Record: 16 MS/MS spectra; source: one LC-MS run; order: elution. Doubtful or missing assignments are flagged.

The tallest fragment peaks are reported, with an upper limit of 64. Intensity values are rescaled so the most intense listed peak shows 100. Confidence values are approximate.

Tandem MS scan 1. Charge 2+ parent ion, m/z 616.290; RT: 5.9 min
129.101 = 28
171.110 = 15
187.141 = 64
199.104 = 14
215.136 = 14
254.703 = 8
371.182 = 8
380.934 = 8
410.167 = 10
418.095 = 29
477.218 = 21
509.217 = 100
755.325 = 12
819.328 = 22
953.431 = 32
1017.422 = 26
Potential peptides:
1. TLPTSM(ox)ESHGR: 60%
Fragment ions: y7 = 819.328; y7++ = 410.167; y9 +PT = 1017.422; y9++ = 509.217; b2 +TL = 215.136; y9-CH4SO = 953.431; y9-CH4SO++ = 477.218; a2 = 187.141; internal PT-CO = 171.110; internal PT = 199.104

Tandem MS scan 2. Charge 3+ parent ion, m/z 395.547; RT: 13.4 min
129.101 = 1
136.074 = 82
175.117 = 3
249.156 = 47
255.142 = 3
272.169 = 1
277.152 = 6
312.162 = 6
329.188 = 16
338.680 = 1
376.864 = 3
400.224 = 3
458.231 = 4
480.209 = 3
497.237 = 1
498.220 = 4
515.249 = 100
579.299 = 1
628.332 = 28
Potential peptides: no confident match

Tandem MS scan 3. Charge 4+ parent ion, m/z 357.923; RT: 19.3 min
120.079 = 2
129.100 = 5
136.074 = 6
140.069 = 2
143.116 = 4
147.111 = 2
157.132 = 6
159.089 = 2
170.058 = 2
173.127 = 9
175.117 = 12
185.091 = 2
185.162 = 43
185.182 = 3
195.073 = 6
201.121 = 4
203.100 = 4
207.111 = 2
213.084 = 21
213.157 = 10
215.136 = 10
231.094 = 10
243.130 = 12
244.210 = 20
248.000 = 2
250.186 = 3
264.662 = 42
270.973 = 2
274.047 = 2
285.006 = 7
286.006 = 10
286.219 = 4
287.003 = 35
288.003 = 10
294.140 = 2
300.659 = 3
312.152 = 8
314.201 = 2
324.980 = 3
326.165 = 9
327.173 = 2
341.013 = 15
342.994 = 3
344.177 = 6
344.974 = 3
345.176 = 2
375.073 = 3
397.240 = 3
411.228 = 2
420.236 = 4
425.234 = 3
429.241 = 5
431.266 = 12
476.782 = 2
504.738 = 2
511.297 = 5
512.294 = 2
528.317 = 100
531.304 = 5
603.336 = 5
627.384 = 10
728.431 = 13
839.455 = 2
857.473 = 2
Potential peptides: not identified

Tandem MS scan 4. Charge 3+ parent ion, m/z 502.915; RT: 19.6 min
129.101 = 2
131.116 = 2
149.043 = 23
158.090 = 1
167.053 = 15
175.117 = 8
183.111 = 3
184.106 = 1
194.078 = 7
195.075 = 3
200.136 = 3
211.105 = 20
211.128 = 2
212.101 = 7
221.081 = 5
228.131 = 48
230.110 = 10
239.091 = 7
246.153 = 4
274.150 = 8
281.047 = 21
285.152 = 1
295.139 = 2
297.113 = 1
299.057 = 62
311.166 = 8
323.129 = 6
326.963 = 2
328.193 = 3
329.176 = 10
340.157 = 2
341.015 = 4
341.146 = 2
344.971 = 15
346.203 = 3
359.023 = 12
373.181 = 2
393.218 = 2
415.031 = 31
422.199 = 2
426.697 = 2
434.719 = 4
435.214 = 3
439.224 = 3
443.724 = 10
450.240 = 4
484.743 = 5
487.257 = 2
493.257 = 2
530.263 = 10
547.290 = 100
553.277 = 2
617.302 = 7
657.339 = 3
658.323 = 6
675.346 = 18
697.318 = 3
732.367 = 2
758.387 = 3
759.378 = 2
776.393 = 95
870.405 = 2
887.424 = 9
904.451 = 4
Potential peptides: none found

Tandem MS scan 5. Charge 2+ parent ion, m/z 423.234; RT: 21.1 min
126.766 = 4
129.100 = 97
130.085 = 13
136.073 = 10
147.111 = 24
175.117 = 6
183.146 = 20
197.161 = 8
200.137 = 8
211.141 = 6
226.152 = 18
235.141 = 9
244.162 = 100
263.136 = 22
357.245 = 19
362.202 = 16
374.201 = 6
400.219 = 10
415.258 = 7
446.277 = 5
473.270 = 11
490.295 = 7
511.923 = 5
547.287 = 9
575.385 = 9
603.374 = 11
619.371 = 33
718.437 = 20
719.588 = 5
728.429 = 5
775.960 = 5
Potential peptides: no peptide assigned

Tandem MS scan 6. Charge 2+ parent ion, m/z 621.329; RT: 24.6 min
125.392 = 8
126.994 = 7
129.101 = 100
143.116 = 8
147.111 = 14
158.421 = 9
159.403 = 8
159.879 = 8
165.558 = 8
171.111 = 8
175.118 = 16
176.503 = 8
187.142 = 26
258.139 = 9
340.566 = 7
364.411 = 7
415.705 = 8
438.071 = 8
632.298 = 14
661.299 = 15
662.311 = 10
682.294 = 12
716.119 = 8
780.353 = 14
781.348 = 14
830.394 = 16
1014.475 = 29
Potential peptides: no peptide assigned

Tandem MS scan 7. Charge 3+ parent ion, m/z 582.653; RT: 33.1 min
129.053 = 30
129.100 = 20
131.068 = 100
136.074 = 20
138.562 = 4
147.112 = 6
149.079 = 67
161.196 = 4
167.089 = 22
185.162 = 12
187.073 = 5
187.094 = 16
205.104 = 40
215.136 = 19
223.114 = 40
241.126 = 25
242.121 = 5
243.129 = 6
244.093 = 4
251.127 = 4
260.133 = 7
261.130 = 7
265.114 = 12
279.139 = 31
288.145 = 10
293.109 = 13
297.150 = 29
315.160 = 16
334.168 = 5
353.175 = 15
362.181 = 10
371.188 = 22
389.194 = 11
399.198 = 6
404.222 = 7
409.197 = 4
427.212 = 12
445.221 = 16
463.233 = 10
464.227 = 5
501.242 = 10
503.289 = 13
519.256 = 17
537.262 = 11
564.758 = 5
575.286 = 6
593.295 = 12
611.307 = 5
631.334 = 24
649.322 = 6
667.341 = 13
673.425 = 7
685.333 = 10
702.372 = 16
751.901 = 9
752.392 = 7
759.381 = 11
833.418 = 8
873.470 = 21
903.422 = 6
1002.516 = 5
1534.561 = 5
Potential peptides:
1. VGVMNRLRNLDAYPK: 20%
2. ELVAASEDEKKAVLSR as its M+1 isotope: 20%
Different peptides fit this precursor.
Fragment ions under the best match: y1 +K = 147.112; y5 = 593.295; y5++ = 297.150; b5 = 501.242; b13++ = 751.901; y5-H2O = 575.286; y5-H2O++ = 288.145; a2 = 129.100; imm. Y = 136.074

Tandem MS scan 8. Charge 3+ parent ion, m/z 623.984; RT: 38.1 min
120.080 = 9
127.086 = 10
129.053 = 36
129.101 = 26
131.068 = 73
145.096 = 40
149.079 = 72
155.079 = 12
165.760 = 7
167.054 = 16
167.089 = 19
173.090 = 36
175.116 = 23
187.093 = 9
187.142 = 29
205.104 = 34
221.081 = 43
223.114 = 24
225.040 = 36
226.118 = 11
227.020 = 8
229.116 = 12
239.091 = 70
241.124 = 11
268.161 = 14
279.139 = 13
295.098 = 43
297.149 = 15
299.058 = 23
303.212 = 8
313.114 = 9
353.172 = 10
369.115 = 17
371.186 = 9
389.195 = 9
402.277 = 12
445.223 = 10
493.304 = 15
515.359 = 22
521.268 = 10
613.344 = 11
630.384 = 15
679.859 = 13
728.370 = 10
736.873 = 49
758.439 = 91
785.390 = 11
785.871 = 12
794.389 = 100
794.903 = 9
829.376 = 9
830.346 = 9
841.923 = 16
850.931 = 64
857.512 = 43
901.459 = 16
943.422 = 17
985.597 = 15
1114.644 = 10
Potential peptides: no reliable match

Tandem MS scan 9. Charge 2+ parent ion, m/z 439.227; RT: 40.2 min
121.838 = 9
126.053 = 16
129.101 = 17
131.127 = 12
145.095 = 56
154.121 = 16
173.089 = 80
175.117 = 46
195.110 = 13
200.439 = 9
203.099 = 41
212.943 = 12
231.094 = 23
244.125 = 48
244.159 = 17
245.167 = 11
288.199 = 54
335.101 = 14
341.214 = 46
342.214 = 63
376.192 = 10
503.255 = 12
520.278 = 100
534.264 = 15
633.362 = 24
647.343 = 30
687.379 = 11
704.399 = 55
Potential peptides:
1. TELMDLR: 70%
Fragment ions: y1 +R = 175.117; y2 +L = 288.199; y4 +MD = 534.264; y5 +L = 647.343; b2 +TE = 231.094; a2 = 203.099

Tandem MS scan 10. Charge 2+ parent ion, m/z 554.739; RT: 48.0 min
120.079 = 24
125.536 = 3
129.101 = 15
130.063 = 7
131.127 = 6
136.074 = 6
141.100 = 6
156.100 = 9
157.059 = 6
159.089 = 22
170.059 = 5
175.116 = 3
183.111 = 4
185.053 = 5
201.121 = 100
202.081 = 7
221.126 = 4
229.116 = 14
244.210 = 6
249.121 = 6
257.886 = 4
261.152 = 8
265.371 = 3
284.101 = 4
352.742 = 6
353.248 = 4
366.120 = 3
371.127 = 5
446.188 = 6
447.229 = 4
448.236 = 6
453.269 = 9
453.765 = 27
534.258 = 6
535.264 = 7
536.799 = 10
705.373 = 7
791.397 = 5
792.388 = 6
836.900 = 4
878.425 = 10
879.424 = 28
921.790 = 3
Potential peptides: unassigned

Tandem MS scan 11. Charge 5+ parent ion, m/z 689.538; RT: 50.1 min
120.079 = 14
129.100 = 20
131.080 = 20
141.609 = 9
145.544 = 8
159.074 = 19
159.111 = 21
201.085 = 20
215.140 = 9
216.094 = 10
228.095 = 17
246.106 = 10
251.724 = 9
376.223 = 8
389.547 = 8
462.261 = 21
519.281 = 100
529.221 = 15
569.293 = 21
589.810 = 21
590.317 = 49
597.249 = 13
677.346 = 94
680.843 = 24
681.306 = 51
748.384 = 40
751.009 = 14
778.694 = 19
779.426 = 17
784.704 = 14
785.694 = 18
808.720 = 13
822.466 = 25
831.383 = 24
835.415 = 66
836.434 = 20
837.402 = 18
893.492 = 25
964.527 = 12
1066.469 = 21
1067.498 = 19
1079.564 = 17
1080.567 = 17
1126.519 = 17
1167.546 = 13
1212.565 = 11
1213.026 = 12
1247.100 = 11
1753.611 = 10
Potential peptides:
1. SGSEVHGFQHPLFSRPSQTGNTASVSASAGSISR: 90%
Fragment ions: y4 = 462.261; y5 +G = 519.281; y6 +A = 590.317; y7 +S = 677.346; y8 +A = 748.384; y9 +S = 835.415; b6 = 597.249; b21+++ = 751.009; b22+++ +T = 784.704; b22-H2O++ = 1167.546; internal TG-CO = 131.080; internal TG = 159.074; internal SQ = 216.094; internal SAS-H2O = 228.095; internal SAS = 246.106; imm. F = 120.079

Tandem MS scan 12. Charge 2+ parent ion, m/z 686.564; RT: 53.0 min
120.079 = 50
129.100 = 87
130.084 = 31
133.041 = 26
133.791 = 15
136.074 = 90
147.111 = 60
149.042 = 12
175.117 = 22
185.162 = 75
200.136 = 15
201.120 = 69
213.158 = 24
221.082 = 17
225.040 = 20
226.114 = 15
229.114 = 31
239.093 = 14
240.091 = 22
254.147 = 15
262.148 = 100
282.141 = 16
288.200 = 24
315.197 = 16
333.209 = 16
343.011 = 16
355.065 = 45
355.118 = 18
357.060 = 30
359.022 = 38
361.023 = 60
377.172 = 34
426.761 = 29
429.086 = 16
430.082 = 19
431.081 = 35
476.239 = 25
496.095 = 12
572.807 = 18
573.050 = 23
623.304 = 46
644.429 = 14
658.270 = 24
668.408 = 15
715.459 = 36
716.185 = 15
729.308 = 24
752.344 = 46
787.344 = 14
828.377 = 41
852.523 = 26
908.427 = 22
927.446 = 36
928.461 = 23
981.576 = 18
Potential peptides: unknown

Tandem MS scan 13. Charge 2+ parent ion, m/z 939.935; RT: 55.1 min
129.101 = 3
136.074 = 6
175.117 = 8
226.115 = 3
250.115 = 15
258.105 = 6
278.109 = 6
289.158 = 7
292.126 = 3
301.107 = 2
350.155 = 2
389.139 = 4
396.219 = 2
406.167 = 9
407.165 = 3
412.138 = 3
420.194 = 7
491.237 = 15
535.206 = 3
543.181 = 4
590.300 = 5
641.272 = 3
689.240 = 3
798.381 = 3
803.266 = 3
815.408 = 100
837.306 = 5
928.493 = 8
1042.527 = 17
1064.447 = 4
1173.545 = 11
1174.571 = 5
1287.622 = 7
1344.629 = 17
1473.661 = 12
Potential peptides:
1. NYQEGNMNIPQVAMNR: 99%
Fragment ions: y1 +R = 175.117; y2 +N = 289.158; y3 +M = 420.194; y4 +A = 491.237; y5 +V = 590.300; y7 +PQ = 815.408; y8 +I = 928.493; y9 +N = 1042.527; y11 +NM = 1287.622; y12 +G = 1344.629; y13 +E = 1473.661; b2 +NY = 278.109; b3 +Q = 406.167; b4 +E = 535.206; b7 +GNM = 837.306; b9 +NI = 1064.447; y7-NH3 = 798.381; b3-NH3 = 389.139; b6-NH3 = 689.240; a2 = 250.115; internal PQ = 226.115; internal QE = 258.105; internal YQ = 292.126; internal PQVA = 396.219; imm. Y = 136.074

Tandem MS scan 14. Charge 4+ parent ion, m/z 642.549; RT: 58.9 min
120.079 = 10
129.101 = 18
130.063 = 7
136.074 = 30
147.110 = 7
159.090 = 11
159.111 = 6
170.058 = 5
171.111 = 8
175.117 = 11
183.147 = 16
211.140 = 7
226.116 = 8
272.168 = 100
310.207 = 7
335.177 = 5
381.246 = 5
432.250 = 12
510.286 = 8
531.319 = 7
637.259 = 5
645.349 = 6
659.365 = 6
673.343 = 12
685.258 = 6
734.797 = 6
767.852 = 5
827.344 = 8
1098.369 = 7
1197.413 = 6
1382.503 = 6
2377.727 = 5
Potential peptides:
1. GAPIVAEYLGGAVNC(cam)DAHHM(ox)TDPR: 60%
Fragment ions: y1 +R = 175.117; y2 +P = 272.168; y11++ = 685.258; y12++ +V = 734.797; y15++ +GGA = 827.344; b3 +GAP = 226.116; internal VA = 171.111; internal PI-CO = 183.147; internal PI = 211.140; internal PIV = 310.207; internal APIV = 381.246; internal PIVAE = 510.286; imm. Y = 136.074

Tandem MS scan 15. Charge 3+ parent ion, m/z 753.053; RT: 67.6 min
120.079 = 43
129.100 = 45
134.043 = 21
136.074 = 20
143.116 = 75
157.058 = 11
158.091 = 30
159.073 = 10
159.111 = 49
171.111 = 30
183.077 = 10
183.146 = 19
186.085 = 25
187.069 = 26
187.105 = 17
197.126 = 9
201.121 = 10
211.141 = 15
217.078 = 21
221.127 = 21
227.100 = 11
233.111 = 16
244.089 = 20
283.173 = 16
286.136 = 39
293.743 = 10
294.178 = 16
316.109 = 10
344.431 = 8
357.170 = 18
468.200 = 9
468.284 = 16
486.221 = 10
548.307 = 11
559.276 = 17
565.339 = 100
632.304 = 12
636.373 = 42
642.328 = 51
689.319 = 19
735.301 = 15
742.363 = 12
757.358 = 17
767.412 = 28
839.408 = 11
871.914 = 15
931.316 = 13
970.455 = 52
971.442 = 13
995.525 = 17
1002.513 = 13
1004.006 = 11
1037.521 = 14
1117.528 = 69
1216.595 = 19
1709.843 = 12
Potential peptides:
1. SSSPEKEKFEIDLMAPPPVR: 90%
Fragment ions: y4 = 468.284; y5 +P = 565.339; y5++ = 283.173; y6 +A = 636.373; y7 +M = 767.412; y9 +DL = 995.525; b12++ = 689.319; y1-NH3 = 158.091; y5-NH3 = 548.307; b2-H2O = 157.058; b3-H2O = 244.089; imm. F = 120.079
Looks chimeric with: NADEEEGGELVFGGVDPNHFK [z=3] - b2 = 186.085; y2 = 294.178; y5 = 642.328; b9 = 931.316; y9 = 970.455; y10 = 1117.528; y11 = 1216.595

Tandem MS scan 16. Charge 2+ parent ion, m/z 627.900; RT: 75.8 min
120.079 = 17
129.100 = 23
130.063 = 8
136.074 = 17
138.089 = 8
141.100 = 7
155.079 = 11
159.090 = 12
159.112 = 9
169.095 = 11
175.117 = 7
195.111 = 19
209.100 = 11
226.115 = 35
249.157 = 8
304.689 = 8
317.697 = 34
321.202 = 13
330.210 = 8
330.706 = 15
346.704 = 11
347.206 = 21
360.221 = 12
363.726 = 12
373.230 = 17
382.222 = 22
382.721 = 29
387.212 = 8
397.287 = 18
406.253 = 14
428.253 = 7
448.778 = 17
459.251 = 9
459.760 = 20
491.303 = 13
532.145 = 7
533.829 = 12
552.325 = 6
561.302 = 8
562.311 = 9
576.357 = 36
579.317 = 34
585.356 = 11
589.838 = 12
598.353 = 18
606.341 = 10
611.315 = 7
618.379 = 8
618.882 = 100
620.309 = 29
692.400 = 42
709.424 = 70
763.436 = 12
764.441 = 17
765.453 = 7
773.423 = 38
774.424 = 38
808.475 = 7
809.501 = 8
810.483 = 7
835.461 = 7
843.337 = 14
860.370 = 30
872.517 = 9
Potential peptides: no peptide assigned

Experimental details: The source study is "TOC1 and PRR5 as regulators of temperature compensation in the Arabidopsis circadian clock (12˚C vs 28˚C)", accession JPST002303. Sample species: Arabidopsis thaliana. Protease for the digest: trypsin. For these measurements the instrument was Orbitrap Exploris 480 and fragmentation was done by HCD.